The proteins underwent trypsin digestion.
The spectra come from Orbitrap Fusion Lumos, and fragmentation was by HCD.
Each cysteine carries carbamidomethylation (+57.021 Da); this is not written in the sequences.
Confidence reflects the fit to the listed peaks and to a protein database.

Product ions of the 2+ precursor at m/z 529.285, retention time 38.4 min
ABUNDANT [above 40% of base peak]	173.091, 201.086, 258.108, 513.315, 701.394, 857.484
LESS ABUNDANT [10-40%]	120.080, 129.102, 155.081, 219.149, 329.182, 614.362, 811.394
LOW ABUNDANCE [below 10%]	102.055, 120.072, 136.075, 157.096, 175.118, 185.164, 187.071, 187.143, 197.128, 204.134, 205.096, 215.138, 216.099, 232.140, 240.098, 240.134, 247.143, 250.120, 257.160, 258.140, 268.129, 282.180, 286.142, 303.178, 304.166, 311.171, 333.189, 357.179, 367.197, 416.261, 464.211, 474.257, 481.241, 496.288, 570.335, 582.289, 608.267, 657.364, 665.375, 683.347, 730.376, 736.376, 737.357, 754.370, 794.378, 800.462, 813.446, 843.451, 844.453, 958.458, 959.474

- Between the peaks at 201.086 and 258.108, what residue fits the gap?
  Peak-to-peak difference 57.022; matches glycine (G), residue mass 57.021.

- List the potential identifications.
  - AEGVSTPLAGR 0.99

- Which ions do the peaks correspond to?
  701.39 y7; 857.48 y9; 513.32 y5; 201.09 b2; 258.11 b3; 173.09 a2; 129.10 int. GV-CO; 329.18 a4; 614.36 y6; 800.46 y8; 102.06 E immonium; 496.29 y5-NH3; 175.12 y1; 257.16 y5^2; 157.10 int. GV; 303.18 y3; 187.07 int. EG; 232.14 y2; 416.26 y4; 240.10 b3-H2O; 357.18 b4; 282.18 int. PLA

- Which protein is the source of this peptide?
  Protein PML (PML, P29590), residues 862 to 872.